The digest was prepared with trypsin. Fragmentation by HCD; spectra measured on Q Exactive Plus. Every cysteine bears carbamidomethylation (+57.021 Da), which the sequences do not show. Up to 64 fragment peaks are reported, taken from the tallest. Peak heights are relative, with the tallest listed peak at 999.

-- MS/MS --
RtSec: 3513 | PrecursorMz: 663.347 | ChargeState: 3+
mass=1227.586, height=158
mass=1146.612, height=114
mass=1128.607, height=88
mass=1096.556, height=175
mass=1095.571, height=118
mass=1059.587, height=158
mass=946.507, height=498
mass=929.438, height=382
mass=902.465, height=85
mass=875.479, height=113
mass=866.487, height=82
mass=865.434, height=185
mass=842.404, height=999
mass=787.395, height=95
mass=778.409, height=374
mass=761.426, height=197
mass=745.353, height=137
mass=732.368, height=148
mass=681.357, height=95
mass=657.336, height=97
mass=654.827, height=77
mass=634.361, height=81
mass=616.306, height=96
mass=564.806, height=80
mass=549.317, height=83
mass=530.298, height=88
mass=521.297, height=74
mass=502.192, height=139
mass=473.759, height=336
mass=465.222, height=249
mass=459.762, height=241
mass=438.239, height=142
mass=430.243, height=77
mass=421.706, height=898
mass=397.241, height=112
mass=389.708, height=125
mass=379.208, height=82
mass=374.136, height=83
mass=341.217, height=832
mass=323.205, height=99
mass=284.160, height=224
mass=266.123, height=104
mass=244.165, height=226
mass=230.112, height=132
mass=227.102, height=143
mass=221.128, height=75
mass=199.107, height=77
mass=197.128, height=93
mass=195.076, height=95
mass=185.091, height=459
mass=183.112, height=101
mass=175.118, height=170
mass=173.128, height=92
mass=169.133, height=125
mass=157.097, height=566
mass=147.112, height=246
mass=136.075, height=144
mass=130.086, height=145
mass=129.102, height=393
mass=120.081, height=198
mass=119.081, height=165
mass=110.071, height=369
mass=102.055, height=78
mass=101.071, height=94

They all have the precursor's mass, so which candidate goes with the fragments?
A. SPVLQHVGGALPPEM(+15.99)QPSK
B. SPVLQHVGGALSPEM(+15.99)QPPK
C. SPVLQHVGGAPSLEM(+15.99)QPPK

B; SPVLQHVGGALSPEM(+15.99)QPPK. Series b and y, matched ions: 16 for A, 23 for B and 16 for C.

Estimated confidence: confident
Peak assignments:
ion	m/z
y(1)	147.112
y(2)	244.165
y(3)	341.217
y(5)	616.306
y(6)	745.353
y(7)	842.404
y(7)++	421.706
y(8)	929.438
y(8)++	465.222
y(12)	1227.586
y(14)++	732.368
y(17)++	902.465
b(2)	185.091
b(3)	284.160
b(4)	397.241
b(7)	761.426
b(9)	875.479
b(9)++	438.239
b(10)	946.507
b(10)++	473.759
b(11)	1059.587
b(11)++	530.298
b(12)	1146.612
y(1)-H2O	129.102
y(1)-NH3	130.086
y(3)-H2O	323.205
y(6)-CH4SO	681.357
y(7)-CH4SO	778.409
y(7)-CH4SO++	389.708
y(8)-CH4SO	865.434
y(13)-H2O++	654.827
y(15)-H2O++	787.395
b(11)-H2O++	521.297
b(12)-H2O	1128.607
b(12)-H2O++	564.806
a(2)	157.097
precursor-H2O+++	657.336
int(PV-CO)	169.133
int(PV)	197.128
int(PE-CO)	199.107
int(PE)	227.102
int(QH)	266.123
int(PEM(+15.99))	374.136
int(LQH)	379.208
int(PEM(+15.99)Q)	502.192
imm. Q	101.071
imm. E	102.055
imm. H	110.071